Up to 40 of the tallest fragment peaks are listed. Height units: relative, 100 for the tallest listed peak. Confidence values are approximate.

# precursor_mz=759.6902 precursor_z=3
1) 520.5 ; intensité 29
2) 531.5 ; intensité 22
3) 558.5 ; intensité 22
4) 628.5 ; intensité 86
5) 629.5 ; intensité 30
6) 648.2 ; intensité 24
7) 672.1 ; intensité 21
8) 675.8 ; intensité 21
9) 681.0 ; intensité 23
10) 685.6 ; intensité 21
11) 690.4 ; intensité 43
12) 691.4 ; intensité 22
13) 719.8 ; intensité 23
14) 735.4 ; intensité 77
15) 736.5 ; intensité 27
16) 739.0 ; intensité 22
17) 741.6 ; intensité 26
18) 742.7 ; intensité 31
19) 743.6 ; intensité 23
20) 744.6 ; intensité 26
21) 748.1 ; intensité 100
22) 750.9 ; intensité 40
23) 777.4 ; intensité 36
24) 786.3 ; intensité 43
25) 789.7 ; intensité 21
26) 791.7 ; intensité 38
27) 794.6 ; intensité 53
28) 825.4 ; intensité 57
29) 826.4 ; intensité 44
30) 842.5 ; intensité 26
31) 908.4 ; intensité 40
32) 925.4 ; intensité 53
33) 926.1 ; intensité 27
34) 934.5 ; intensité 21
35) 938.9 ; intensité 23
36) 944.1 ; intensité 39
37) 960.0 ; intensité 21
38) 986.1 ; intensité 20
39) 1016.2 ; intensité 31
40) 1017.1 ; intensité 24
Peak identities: 520.5 -> y9++ | 531.5 -> y5 | 628.5 -> y6 | 629.5 -> y6 isotope | 690.4 -> b6 | 691.4 -> b6 isotope | 789.7 -> b7 | 791.7 -> y7 | 794.6 -> y15++ | 825.4 -> b15++ | 908.4 -> y17++
Putative IDs:
  DLYANIVM[Oxidation]SGGTTM[Oxidation]YPGIADR (probable)
Molecular formula: C97H153N25O34S2 | Calculated mass: 2276.0453 Da | Cleavages seen: 7 of 20 | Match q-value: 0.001 | Observed mass: 2276.049 Da | Order taken from the database: D1-A4, N5-I6, M8-T12, T13-M14, G17-R21

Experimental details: Material from Drosophila melanogaster was analysed. Conditions of this sample: material: embryo nuclear extract; time: 12 to 24 h embryos; treatment: bait Jarid2; genotype: BioTAP-tagged transgenic line; method: BioTAP-XL affinity purification. The proteins underwent trypsin digestion. Fragmented by CID. Fragment m/z values are accurate only to about 0.5.